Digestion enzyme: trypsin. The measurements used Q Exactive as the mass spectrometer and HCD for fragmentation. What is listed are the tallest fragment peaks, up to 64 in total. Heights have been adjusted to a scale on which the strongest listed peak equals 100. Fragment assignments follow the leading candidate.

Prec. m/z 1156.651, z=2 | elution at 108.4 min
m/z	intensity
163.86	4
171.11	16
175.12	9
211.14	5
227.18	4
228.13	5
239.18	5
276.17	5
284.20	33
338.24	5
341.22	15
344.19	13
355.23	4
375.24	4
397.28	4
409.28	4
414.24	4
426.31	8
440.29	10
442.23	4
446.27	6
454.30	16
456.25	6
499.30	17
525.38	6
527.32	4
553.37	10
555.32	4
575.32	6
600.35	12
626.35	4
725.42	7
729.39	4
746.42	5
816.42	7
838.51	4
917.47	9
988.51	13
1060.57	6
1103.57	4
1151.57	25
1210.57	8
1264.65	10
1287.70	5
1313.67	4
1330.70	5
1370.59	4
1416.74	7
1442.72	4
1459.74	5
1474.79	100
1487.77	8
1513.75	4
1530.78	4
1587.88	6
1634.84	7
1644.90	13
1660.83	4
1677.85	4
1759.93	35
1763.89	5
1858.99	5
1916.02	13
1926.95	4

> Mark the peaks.
171.11 = b2; 175.12 = y1; 211.14 = internal IP; 227.18 = internal LL; 228.13 = internal LN; 284.20 = b3; 397.28 = b4; 426.31 = a5; 454.30 = b5; 499.30 = y4; 525.38 = a6; 553.37 = b6; 600.35 = y5; 725.42 = b8; 729.39 = y6; 816.42 = y7; 838.51 = b9; 917.47 = y8; 988.51 = y9; 1151.57 = y10; 1264.65 = y11; 1474.79 = y13; 1587.88 = y14; 1644.90 = y15; 1759.93 = y16; 1858.99 = y17; 1916.02 = y18

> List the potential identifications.
AVLLGVN(deam)GIPLIYATSETPLNR
Confidence: 99%